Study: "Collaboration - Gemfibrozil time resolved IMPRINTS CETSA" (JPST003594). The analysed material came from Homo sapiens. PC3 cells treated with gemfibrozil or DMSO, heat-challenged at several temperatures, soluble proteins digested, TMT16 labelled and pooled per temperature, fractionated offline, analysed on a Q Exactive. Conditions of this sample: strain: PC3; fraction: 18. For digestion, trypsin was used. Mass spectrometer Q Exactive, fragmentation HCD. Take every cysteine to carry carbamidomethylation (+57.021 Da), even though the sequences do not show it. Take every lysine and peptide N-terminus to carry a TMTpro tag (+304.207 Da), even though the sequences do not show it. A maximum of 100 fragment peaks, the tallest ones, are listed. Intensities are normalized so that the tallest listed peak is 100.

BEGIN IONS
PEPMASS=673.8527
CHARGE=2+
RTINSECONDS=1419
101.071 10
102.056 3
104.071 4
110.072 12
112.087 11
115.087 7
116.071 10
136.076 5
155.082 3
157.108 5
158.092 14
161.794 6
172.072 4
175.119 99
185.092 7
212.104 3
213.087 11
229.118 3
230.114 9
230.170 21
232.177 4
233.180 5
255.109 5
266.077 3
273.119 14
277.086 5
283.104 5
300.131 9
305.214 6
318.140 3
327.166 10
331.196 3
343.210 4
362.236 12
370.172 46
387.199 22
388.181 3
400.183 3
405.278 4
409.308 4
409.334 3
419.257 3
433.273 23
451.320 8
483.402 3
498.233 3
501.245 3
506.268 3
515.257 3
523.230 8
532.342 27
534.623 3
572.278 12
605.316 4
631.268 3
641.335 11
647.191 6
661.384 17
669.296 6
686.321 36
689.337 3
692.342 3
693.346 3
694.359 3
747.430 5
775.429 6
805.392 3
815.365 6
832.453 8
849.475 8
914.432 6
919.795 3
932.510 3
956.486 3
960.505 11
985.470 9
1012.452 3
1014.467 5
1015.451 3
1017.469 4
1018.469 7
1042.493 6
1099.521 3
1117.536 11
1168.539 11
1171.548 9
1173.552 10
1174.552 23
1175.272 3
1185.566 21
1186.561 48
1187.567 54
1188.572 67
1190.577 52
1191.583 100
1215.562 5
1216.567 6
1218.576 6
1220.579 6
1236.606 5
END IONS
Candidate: GAVENGQPDR
Confidence: 0.99
Other candidates: none in contention
Molecular formula: C49[13C]7H92N16[15N]2O20
Precursor mass error: -0.2 ppm
Matched intensity: 38%
Backbone bonds with an ion: 8 of 9
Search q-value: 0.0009
From protein: Retinaldehyde dehydrogenase 3 (ALDH1A3, P47895)
Residues: 6-15
Measured neutral mass: 1345.691 Da
Specificity: one end was not made by the enzyme
Residues the ladder does not order: P8-D9
What each peak is: y1 = 175.12, y3-NH3 = 370.17, y6 = 686.32, b3 = 532.34, b2 = 433.27, y3 = 387.20, b4 = 661.38, y2-NH3 = 273.12, y1-NH3 = 158.09, y5 = 572.28, b1 = 362.24, immonium R-NH3 = 112.09, b7 = 960.51, immonium Q = 101.07, y9 = 985.47, int NGQ = 300.13, b6 = 832.45, b5 = 775.43, cleaved tag = 305.21, y7 = 815.37, y6-NH3 = 669.30, y8 = 914.43, a5 = 747.43, y1-H2O = 157.11, a2 = 405.28, immonium E = 102.06, y4 = 515.26, y4-NH3 = 498.23, int VENG = 400.18, a7 = 932.51